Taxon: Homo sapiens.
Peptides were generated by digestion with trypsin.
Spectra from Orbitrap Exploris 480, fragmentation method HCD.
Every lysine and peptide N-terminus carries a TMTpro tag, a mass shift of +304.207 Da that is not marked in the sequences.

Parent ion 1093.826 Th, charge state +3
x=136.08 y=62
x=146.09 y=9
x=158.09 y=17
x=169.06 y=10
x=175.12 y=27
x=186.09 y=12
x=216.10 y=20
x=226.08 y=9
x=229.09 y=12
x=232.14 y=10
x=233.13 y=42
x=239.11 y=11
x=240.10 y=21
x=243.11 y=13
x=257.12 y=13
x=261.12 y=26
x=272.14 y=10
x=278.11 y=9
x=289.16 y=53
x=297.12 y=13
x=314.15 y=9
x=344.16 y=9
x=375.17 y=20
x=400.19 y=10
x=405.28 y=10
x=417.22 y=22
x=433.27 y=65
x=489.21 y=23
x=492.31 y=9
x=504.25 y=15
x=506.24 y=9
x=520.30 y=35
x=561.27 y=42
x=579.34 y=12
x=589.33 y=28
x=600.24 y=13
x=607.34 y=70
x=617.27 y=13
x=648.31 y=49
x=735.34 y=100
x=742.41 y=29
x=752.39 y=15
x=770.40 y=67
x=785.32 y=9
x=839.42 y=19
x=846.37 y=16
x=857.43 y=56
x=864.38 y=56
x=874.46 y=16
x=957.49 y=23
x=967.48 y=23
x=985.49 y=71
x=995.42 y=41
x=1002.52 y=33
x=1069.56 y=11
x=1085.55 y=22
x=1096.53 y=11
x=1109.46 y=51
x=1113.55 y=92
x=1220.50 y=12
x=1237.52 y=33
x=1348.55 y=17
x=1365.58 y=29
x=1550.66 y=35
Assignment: QSSYSQQPYNNQGQQQNMESSGSQGGR (confident, 99%)
PTMs: only the fixed ones
Matched intensity: 91%
Residues whose order the peaks leave open: P8-Q12, G13-Q14
Peaks accounted for:
- 136.08: imm Y
- 158.09: y1-NH3
- 175.12: y1
- 186.09: int. QG
- 216.10: int. SQ
- 229.09: int. NN
- 232.14: y2
- 233.13: int. PY-CO
- 243.11: int. NQ
- 257.12: int. QQ
- 261.12: int. PY
- 272.14: y3-NH3
- 278.11: int. YN
- 289.16: y3
- 314.15: int. QGQ
- 344.16: int. SQQ
- 375.17: int. PYN
- 400.19: y4-NH3
- 405.28: a1
- 417.22: y4
- 433.27: b1
- 489.21: y10-H2O++
- 492.31: a2
- 504.25: y5
- 520.30: b2
- 561.27: y6
- 579.34: a3
- 589.33: b3-H2O
- 607.34: b3
- 617.27: int. PYNNQ
- 648.31: y7
- 735.34: y8
- 742.41: a4
- 752.39: b4-H2O
- 770.40: b4
- 839.42: b5-H2O
- 846.37: y9-H2O
- 857.43: b5
- 864.38: y9
- 957.49: a6
- 967.48: b6-H2O
- 985.49: b6
- 995.42: y10
- 1085.55: a7
- 1096.53: b7-NH3
- 1109.46: y11
- 1113.55: b7
- 1220.50: y12-NH3
- 1237.52: y12
- 1348.55: y13-NH3
- 1365.58: y13
- 1550.66: y15